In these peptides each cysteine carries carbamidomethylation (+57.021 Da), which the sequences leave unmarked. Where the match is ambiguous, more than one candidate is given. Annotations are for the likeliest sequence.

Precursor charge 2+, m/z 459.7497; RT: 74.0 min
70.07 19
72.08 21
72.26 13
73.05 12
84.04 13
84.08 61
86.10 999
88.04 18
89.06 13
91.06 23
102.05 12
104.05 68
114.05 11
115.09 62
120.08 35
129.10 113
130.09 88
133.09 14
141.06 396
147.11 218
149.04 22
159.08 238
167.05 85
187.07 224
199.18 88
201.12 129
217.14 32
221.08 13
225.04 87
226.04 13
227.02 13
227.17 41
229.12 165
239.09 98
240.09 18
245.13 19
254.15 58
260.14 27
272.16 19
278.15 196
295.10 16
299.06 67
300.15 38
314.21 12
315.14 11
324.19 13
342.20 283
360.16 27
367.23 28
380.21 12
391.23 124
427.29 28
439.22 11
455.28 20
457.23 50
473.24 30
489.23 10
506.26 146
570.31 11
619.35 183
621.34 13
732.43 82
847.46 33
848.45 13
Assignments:
147.11,y(1)
278.15,y(2)
391.23,y(3)
506.26,y(4)
619.35,y(5)
732.43,y(6)
847.46,y(7)
187.07,b(2)
300.15,b(3)
129.10,y(1)-H2O
130.09,y(1)-NH3
260.14,y(2)-H2O
489.23,y(4)-NH3
159.08,a(2)
272.16,a(3)
199.18,internal-LL-CO
201.12,internal-DL-CO
217.14,internal-LM-CO
227.17,internal-LL
229.12,internal-DL
245.13,internal-LM
342.20,internal-DLL
360.16,internal-DLM
455.28,internal-LLDL
457.23,internal-DLLD
473.24,internal-LDLM
84.08,Imm-K-NH3
86.10,Imm-L/I
88.04,Imm-D
104.05,Imm-M
Proposed sequence: ADLLDLMK, 99%
Calculated monoisotopic mass: 917.4892 Da; Mass error: -4.7 ppm; Share of listed intensity explained: 75%; Cleavages seen: 7 of 7; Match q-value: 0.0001; Neutral mass: 917.485 Da; Order taken from the database: none

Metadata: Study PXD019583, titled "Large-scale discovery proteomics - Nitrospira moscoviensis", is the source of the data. The material is from Nitrospira moscoviensis. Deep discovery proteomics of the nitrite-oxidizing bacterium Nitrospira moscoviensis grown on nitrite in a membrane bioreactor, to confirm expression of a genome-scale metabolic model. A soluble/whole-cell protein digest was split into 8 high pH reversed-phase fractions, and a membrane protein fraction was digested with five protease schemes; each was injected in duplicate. Experimental condition: run type: fraction series; strain: M-1; genome: NZ_CP011801.1; material: cells; medium: NOB mineral salts medium with nitrite; setting: membrane bioreactor, steady state; extract: soluble protein fraction, high pH reversed-phase fractionated; fraction: high pH fraction 4. Digestion of the proteins employed trypsin. The peptides were measured on Q Exactive.